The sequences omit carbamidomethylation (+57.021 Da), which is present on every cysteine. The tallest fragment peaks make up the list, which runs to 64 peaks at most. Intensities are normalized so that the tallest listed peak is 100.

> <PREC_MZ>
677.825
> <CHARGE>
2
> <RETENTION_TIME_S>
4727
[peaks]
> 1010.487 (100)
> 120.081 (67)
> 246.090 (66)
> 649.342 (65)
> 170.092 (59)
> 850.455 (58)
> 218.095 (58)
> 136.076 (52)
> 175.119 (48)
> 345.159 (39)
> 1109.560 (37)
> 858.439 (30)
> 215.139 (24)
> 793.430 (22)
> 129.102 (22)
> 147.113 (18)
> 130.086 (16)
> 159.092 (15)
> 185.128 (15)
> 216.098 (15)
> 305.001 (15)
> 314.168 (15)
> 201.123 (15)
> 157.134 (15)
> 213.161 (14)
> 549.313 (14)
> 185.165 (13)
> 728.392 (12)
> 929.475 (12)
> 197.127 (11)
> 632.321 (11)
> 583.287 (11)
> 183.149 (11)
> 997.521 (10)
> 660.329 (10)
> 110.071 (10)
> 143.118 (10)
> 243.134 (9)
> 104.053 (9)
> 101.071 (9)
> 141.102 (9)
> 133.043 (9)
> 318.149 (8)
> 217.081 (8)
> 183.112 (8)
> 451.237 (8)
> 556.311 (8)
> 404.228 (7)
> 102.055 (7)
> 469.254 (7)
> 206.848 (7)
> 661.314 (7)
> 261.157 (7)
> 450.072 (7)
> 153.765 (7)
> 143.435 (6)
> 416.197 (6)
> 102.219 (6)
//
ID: NMVCGPINFFR
Assignment confidence: 0.99
Chemical formula: C60H91N17O15S2
Calculated mass: 1353.6322 Da
Bonds covered: 6 of 10
Neutral mass: 1353.635 Da
Order not fixed by the main ion series: N1-M2, P6-N8
Peak annotations: 104.05 -> imm(M), 120.08 -> imm(F), 133.04 -> imm(C(cam)), 175.12 -> y(1), 218.10 -> a(2), 246.09 -> b(2), 345.16 -> b(3), 469.25 -> y(3), 793.43 -> y(6), 850.46 -> y(7), 1010.49 -> y(8), 1109.56 -> y(9)

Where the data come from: Protease: trypsin. These are HCD spectra acquired on Q Exactive HF-X.